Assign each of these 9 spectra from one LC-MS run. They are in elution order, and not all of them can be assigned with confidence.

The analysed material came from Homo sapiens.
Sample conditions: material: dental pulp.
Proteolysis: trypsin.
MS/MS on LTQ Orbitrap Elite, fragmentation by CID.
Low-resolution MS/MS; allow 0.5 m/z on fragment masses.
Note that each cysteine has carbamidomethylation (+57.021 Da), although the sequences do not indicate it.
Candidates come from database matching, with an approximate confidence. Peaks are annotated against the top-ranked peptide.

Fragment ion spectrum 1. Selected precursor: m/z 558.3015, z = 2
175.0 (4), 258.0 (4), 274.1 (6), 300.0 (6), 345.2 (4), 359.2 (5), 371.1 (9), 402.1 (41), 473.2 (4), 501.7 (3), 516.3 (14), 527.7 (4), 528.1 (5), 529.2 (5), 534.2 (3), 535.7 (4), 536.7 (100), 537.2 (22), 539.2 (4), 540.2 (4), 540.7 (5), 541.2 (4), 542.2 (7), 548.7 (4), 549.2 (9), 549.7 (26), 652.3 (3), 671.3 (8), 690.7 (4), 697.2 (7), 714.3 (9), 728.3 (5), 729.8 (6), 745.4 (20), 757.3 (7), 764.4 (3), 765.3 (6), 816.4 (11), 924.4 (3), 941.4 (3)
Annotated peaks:
m/z 175.0: y1 +R
m/z 274.1: y2 +V
m/z 345.2: y3 +A
m/z 402.1: y4 +G
m/z 745.4: y6 +WR[+0.9840]
m/z 816.4: y7 +A
m/z 473.2: y8²⁺ +E
m/z 501.7: y9²⁺ +G
m/z 300.0: b3 +LGE
m/z 371.1: b4 +A
m/z 714.3: b6 +WR[+0.9840]
m/z 941.4: b9 +GAV
m/z 542.2: y5-NH3
m/z 728.3: y6-NH3
m/z 539.2: b5-H2O
m/z 697.2: b6-NH3
m/z 924.4: b9-NH3
m/z 529.2: a5
m/z 549.2: precursor-H2O²⁺
Candidate sequences:
1. LGEAWR[+0.9840]GAVR (confidence 90%)
Mass error: +0.1 ppm
Protein: Nestin (NES, P48681)
Residues the ladder does not order: W5-R6

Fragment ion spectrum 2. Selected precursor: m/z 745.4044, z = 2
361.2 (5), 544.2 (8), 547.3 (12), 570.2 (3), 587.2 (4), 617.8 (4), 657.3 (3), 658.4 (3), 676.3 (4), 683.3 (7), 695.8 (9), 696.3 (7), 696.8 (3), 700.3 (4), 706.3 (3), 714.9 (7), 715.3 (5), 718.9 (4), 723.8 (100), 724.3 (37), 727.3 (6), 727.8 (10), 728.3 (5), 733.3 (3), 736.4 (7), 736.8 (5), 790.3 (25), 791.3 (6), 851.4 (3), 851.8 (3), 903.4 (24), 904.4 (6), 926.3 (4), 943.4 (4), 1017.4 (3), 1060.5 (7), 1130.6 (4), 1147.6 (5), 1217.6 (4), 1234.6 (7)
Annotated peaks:
m/z 361.2: y3 +LTK
m/z 547.3: y4 +W
m/z 676.3: y5 +E
m/z 790.3: y6 +N
m/z 903.4: y7 +I
m/z 1060.5: y8 +R[+0.9840]
m/z 1147.6: y9 +S
m/z 1234.6: y10 +S
m/z 617.8: y10²⁺
m/z 695.8: y12²⁺ +GV
m/z 587.2: b6
m/z 700.3: b7 +I
m/z 943.4: b9 +NE
m/z 1130.6: y9-NH3
m/z 1217.6: y10-NH3
m/z 570.2: b6-NH3
m/z 683.3: b7-NH3
m/z 926.3: b9-NH3
m/z 736.4: precursor-H2O²⁺
m/z 791.3: y6 13C
m/z 904.4: y7 13C
Candidate sequences:
1. VGVSSR[+0.9840]INEWLTK (confidence 90%)
Mass error: +0.4 ppm
Protein: Caldesmon (CALD1, Q05682)
Residues the ladder does not order: G2-V3, L11-K13

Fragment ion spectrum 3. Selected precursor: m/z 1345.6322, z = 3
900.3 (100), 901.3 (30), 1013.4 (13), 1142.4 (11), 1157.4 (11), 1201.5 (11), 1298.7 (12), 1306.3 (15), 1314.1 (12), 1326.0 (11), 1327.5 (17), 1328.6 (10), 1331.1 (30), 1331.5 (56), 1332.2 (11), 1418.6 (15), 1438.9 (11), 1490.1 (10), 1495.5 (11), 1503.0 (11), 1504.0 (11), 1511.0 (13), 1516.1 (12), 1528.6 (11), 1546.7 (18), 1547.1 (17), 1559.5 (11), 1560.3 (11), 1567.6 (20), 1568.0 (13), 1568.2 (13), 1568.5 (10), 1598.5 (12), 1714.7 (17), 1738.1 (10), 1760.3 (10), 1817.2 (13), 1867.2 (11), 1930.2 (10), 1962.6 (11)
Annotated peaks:
m/z 900.3: y8
m/z 1013.4: y9 +L
m/z 1142.4: y10 +E
m/z 1327.5: y12 +GQ
m/z 1714.7: y15 +EEE
m/z 1438.9: y25²⁺
m/z 1503.0: y26²⁺ +K
m/z 1157.4: b10
m/z 1511.0: b26²⁺
m/z 1568.2: b27²⁺ +L
m/z 1817.2: b32²⁺
m/z 1930.2: b34²⁺ +VQ
m/z 901.3: y8 13C
m/z 1328.6: y12 13C
Candidate sequences:
1. NLEEEEN[+0.9840]LGKGEYQESLRSLEEEGQELPQSADVQR at M+1 (confidence 45%)
2. N[+0.9840]LEEEENLGKGEYQESLRSLEEEGQELPQSADVQR at M+1 (confidence 40%)
Protein: Nestin (NES, P48681)

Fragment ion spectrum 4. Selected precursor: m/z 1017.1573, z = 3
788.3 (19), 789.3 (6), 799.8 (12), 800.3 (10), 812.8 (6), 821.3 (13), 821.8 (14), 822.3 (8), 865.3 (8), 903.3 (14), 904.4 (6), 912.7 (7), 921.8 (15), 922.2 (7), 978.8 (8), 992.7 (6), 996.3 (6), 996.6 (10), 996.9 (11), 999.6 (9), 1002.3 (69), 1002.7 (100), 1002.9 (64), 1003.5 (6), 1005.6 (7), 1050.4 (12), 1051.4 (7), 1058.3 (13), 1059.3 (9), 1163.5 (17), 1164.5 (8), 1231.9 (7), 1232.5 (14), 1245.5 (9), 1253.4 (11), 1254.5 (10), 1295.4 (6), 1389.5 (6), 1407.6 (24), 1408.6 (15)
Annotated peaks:
m/z 903.3: y15²⁺
m/z 1253.4: y20²⁺
m/z 1058.3: b9
m/z 865.3: b14²⁺
m/z 999.6: b16²⁺ +RL
m/z 821.3: b13²⁺ or y14²⁺
m/z 1407.6: y12 or b11
m/z 1059.3: b9 13C
Candidate sequences:
1. GPSWDPFRDWYPHSRLFDQ[+0.9840]AFGLPR at M+1 (confidence 75%)
2. GPSWDPFRDWYPHSRLFDQAFGLPR at M+2 (confidence 15%)
Protein: Heat shock protein beta-1 (HSPB1, P04792)

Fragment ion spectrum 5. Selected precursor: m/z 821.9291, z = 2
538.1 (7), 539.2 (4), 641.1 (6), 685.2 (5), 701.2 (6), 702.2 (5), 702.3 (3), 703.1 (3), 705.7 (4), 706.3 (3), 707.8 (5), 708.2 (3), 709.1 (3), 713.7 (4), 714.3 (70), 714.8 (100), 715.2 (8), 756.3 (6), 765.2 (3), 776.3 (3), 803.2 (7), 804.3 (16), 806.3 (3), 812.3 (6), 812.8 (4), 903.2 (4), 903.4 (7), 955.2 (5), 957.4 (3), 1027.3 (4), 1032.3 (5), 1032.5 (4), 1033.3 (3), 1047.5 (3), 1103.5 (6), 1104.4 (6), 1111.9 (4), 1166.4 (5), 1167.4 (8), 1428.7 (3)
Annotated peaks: none
Candidate sequences: no peptide assigned

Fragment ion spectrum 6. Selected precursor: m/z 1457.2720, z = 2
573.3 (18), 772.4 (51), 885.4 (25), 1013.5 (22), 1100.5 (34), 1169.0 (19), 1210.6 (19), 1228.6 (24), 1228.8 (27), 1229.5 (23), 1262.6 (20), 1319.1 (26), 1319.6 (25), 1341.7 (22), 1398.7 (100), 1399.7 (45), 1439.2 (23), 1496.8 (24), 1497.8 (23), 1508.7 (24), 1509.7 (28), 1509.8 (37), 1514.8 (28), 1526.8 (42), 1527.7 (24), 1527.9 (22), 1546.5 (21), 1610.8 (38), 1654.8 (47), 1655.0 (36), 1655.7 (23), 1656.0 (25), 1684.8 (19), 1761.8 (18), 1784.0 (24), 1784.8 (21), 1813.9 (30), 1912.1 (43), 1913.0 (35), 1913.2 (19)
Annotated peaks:
m/z 573.3: y5
m/z 772.4: y7 +AQ
m/z 885.4: y8 +I
m/z 1013.5: y9 +Q
m/z 1100.5: y10 +S
m/z 1228.8: y11 +Q
m/z 1341.7: y12 +L
m/z 1398.7: y13 +G
m/z 1526.8: y14 +Q
m/z 1654.8: y15 +K
m/z 1784.0: y16 +E
m/z 1912.1: y17 +Q
m/z 1262.6: y23²⁺
m/z 1319.1: y24²⁺ +L
m/z 1514.8: b13
m/z 1684.8: b15 +GL
m/z 1210.6: y11-H2O
m/z 1508.7: y14-H2O
m/z 1509.7: y14-NH3
m/z 1496.8: b13-H2O
m/z 1399.7: y13 13C
m/z 1497.8: b13-H2O 13C
m/z 1527.7: y14 13C
m/z 1784.8: y16 13C
m/z 1913.0: y17 13C
Candidate sequences:
1. FQLAVEALEQEKQGLQSQIAQVLEGR at M+1 (confidence 80%)
2. FQ[+0.9840]LAVEALEQEKQGLQSQIAQVLEGR (confidence 5%)
Protein: Nestin (NES, P48681)

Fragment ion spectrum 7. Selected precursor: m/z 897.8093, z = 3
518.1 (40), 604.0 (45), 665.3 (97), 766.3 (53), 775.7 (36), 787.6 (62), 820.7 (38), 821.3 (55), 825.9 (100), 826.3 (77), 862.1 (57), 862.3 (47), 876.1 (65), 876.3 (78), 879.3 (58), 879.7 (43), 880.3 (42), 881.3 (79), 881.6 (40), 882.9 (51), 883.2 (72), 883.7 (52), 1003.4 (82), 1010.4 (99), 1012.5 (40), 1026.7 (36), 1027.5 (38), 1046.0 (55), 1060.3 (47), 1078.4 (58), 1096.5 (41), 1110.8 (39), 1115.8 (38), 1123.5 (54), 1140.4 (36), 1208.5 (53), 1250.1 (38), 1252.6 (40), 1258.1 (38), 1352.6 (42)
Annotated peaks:
m/z 518.1: y4
m/z 665.3: y5 +F
m/z 766.3: y6 +T
m/z 881.3: y7 +D
m/z 1010.4: y8 +E
m/z 1123.5: y9 +I
m/z 1252.6: y10 +E
Candidate sequences:
1. VISTITN[+0.9840]NIQQIIEIEDTFETLR (confidence 25%)
2. VISTITNN[+0.9840]IQQIIEIEDTFETLR (confidence 20%)
3. VISTITNNIQQ[+0.9840]IIEIEDTFETLR (confidence 20%)
4. VISTITNNIQ[+0.9840]QIIEIEDTFETLR (confidence 15%)

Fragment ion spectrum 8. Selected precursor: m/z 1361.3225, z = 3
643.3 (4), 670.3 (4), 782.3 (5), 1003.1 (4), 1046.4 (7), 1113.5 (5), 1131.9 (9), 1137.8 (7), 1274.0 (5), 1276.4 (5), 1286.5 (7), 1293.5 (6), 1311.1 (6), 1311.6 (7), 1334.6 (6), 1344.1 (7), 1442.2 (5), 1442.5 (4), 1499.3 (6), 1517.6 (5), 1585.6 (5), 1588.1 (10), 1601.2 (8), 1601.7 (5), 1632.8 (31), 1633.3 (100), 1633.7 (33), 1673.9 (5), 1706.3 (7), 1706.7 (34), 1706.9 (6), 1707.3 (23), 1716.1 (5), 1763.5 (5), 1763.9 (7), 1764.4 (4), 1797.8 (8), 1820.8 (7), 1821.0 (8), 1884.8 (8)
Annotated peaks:
m/z 1113.5: y9
m/z 1311.1: y22²⁺
m/z 1442.2: y24²⁺ +FD
m/z 1633.3: y28²⁺
m/z 1706.7: y29²⁺ +F
m/z 1763.5: y30²⁺ +L
m/z 670.3: b6
Candidate sequences:
1. IDTINLFPATLFDAYMVAQ[+0.9840]NP[+15.9949]GEWMLSCQNLNHLK (confidence 40%)

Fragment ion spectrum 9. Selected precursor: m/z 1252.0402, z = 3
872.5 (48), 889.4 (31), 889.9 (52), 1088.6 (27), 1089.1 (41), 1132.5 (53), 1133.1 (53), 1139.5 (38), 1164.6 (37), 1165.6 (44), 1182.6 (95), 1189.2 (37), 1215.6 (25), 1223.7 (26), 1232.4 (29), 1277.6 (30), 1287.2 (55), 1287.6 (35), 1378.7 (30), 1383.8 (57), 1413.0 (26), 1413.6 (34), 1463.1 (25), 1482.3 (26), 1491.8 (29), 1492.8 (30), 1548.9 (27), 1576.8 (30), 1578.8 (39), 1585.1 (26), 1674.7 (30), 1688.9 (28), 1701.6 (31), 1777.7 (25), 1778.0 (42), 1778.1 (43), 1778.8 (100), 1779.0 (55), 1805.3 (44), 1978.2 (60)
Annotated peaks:
m/z 872.5: y8
m/z 1215.6: y11 +TLE
m/z 1383.8: y13 +PA
m/z 1778.1: y17
m/z 1978.2: y19 +SL
m/z 1089.1: y21²⁺ +PT
m/z 1132.5: y22²⁺ +S
m/z 1287.2: y25²⁺ +PVL
m/z 1777.7: y34²⁺
m/z 1277.6: b12
m/z 1576.8: b15 +VLS
m/z 1491.8: b29²⁺
m/z 1463.1: y29-H2O²⁺
m/z 1482.3: b29-H2O²⁺
m/z 1548.9: a15
Candidate sequences:
1. TPEGRRLGSLLPVLSPTSLPSPLPATLETPVPAFLK at M+2 (confidence 90%)
Protein: Nestin (NES, P48681)
Residues the ladder does not order: T1-P2, E3-L11, V13-L14, P16-T17, S18-L19, P20-L23, P24-A25, T26-E28, P30-K36